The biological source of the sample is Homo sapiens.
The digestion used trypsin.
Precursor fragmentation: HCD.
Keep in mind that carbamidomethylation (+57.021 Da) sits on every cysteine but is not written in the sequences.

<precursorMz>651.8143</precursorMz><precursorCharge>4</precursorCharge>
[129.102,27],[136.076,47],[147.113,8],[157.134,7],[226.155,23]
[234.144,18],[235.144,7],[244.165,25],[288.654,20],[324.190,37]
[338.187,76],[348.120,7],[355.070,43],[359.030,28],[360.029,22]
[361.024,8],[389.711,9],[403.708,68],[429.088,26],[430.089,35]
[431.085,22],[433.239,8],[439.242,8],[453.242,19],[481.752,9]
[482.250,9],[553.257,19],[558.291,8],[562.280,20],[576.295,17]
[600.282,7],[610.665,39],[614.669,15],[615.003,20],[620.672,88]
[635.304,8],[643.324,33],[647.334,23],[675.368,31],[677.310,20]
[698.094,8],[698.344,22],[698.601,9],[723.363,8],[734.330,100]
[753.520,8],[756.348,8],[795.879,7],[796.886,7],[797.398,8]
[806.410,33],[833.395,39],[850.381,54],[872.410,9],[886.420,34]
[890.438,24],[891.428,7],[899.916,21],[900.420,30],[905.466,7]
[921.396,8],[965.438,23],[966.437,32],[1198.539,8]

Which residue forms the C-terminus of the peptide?
Lysine (K).

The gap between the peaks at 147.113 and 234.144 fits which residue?
Here the gap is 87.031, a match for serine (S) with its residue mass of 87.032.

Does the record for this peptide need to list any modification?
No reportable modification.

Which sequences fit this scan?
PRHQGVMVGMGQKDSYVGDEAQSK
Certainty: very high

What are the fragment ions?
y1 +K (147.113) | y2 +S (234.144) | y4 +AQ (433.239) | y5 +E (562.280) | y6 +D (677.310) | y7 +G (734.330) | y8 +V (833.395) | y14^2+ (756.348) | y16^2+ +GM (850.381) | y17^2+ +V (899.916) | y17^3+ (600.282) | y18^2+ +M (965.438) | b5 (576.295) | b5^2+ (288.654) | b6 +V (675.368) | b6^2+ (338.187) | b7 +M (806.410) | b7^2+ (403.708) | b8 +V (905.466) | b8^2+ (453.242) | b9^2+ +G (481.752) | b16^2+ (886.420) | y1-H2O (129.102) | b5-H2O (558.291) | b15-H2O^2+ (795.879) | immonium Y (136.076) | b9^2+ 13C (482.250) | y17^2+ 13C (900.420)

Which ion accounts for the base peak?
m/z 734.330 is labelled y7, which refers to the last 7 residues (GDEAQSK), charge 1+.

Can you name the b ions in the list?
b5, b6, b7, b8, b9 and b16.